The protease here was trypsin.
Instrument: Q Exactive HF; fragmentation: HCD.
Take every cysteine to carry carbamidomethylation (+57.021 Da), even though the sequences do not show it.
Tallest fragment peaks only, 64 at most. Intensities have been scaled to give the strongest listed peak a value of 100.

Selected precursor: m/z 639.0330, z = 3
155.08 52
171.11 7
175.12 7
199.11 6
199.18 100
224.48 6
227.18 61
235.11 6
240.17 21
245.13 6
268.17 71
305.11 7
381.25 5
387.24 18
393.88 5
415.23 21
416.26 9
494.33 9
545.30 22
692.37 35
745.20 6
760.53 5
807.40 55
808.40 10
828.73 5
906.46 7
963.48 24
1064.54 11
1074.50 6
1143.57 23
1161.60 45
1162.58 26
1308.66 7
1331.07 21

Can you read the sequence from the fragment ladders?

With m/z 639.0330 and charge 3+, the precursor has a neutral mass of 1914.077 Da.

y series, read from the C-terminus, starting from water plus a proton (19.018):
y1 175.12: +156.10 = R
y3 416.26: +241.14 = a gap, perhaps L/I + Q
y4 545.30: +129.04 = E
y5 692.37: +147.07 = F
y6 807.40: +115.03 = D
y7 906.46: +99.06 = V
y8 963.48: +57.02 = G
y9 1064.54: +101.06 = T
y10 1161.60: +97.06 = P
y11 1308.66: +147.06 = F
From: last y ion; to: whole peptide (MH+); difference: 606.42 = residues not identified by this step

The b-ion series, read from the N-terminus, with a start of 1.007 (one proton):
b2 227.18: +226.17 = possibly L/I + L/I
b 494.33: +267.15 = residues not identified by this step

The complement of y 1308.66 lies 113.10 from b 494.33: L/I

What the steps support is [226.17][267.15]LFPTGVDFE[241.14]R; they leave the rest open. L is written for L/I.

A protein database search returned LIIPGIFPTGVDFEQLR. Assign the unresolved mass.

LI weighs 226.168, for the gap of 226.17.
IPG weighs 267.158, for the gap of 267.15.
QL weighs 241.143, for the gap of 241.14.
Whole peptide: calculated 1914.061 Da, measured 1914.077.

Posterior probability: 0.99
Fragment matches:
  155.08 internal PG
  171.11 internal GI
  175.12 y(1)
  199.11 internal PT
  199.18 a(2)
  227.18 b(2)
  245.13 internal FP
  268.17 internal IPG
  381.25 internal IIPG
  415.23 internal PGIF
  416.26 y(3)
  494.33 b(5)
  545.30 y(4)
  692.37 y(5)
  807.40 y(6)
  906.46 y(7)
  963.48 y(8)
  1064.54 y(9)
  1143.57 y(10)-H2O
  1161.60 y(10)
  1308.66 y(11)